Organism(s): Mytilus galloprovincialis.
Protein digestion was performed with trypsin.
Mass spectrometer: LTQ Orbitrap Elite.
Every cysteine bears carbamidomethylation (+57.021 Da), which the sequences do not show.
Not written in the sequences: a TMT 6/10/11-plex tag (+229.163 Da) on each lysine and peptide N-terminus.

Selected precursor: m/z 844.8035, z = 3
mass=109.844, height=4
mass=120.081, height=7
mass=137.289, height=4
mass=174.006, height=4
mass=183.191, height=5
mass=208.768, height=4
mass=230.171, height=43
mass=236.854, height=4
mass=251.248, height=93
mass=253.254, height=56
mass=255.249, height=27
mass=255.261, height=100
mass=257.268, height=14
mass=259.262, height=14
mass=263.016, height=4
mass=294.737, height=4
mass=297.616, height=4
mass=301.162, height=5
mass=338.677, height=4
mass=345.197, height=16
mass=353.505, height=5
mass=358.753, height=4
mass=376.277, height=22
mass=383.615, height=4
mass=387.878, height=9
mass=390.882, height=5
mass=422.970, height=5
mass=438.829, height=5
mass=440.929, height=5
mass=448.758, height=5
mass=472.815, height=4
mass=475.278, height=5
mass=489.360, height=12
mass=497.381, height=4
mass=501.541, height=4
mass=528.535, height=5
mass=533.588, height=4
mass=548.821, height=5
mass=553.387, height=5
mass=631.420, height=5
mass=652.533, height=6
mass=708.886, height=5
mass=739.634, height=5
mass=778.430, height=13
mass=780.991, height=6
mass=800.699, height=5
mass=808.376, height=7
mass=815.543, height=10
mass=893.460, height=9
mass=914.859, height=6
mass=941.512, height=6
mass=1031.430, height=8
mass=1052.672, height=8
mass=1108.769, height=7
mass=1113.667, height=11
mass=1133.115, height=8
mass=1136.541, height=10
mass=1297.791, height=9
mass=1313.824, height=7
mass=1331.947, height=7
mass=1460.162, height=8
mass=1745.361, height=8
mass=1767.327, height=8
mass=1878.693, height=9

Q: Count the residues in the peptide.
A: 16 amino acid residues.

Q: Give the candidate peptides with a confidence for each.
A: DLKPSNIAVNEDCELK (99%)

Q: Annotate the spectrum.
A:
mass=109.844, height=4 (?)
mass=120.081, height=7 (?)
mass=137.289, height=4 (?)
mass=174.006, height=4 (?)
mass=183.191, height=5 (?)
mass=208.768, height=4 (?)
mass=230.171, height=43 (tag ion)
mass=236.854, height=4 (?)
mass=251.248, height=93 (?)
mass=253.254, height=56 (?)
mass=255.249, height=27 (?)
mass=255.261, height=100 (?)
mass=257.268, height=14 (?)
mass=259.262, height=14 (?)
mass=263.016, height=4 (?)
mass=294.737, height=4 (?)
mass=297.616, height=4 (?)
mass=301.162, height=5 (?)
mass=338.677, height=4 (?)
mass=345.197, height=16 (b1)
mass=353.505, height=5 (?)
mass=358.753, height=4 (?)
mass=376.277, height=22 (y1)
mass=383.615, height=4 (?)
mass=387.878, height=9 (?)
mass=390.882, height=5 (?)
mass=422.970, height=5 (?)
mass=438.829, height=5 (?)
mass=440.929, height=5 (?)
mass=448.758, height=5 (?)
mass=472.815, height=4 (?)
mass=475.278, height=5 (?)
mass=489.360, height=12 (y2)
mass=497.381, height=4 (?)
mass=501.541, height=4 (?)
mass=528.535, height=5 (?)
mass=533.588, height=4 (?)
mass=548.821, height=5 (b6-NH3²⁺)
mass=553.387, height=5 (?)
mass=631.420, height=5 (?)
mass=652.533, height=6 (?)
mass=708.886, height=5 (?)
mass=739.634, height=5 (?)
mass=778.430, height=13 (y4)
mass=780.991, height=6 (?)
mass=800.699, height=5 (?)
mass=808.376, height=7 (?)
mass=815.543, height=10 (b3)
mass=893.460, height=9 (y5)
mass=914.859, height=6 (?)
mass=941.512, height=6 (?)
mass=1031.430, height=8 (?)
mass=1052.672, height=8 (?)
mass=1108.769, height=7 (?)
mass=1113.667, height=11 (b6)
mass=1133.115, height=8 (?)
mass=1136.541, height=10 (y7)
mass=1297.791, height=9 (b8)
mass=1313.824, height=7 (?)
mass=1331.947, height=7 (?)
mass=1460.162, height=8 (?)
mass=1745.361, height=8 (?)
mass=1767.327, height=8 (?)
mass=1878.693, height=9 (?)

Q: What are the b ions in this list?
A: b1, b3, b6 and b8.